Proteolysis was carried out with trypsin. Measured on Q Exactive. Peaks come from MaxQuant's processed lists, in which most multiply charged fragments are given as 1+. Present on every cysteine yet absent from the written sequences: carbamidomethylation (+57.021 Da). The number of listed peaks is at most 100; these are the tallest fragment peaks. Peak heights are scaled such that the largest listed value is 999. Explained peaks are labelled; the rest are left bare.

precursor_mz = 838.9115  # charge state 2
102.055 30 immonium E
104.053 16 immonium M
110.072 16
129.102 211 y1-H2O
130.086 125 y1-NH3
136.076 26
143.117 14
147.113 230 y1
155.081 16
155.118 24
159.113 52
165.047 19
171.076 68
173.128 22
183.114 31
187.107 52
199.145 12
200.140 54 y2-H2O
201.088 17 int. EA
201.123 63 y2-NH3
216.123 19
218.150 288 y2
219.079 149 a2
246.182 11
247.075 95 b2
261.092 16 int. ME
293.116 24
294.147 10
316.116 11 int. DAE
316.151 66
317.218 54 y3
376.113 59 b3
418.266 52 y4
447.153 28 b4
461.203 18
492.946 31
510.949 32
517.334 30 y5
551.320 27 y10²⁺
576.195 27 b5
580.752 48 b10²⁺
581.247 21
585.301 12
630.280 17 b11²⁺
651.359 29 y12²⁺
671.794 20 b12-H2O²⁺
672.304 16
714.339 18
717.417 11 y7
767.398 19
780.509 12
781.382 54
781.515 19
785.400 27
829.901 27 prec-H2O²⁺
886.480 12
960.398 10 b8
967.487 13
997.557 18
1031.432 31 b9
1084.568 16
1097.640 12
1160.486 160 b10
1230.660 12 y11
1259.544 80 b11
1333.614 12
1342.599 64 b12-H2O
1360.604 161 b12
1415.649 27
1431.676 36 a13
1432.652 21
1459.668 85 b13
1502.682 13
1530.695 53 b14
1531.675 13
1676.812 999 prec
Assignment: DMEAEIRDAEVTVAK, probability 99%
Modified residues: none; Elemental formula: C69H117N19O27S; Calculated monoisotopic mass: 1675.8087 Da; Explained intensity: 79%; Backbone bonds with an ion: 11 of 14; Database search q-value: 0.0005; Measured neutral mass: 1675.808 Da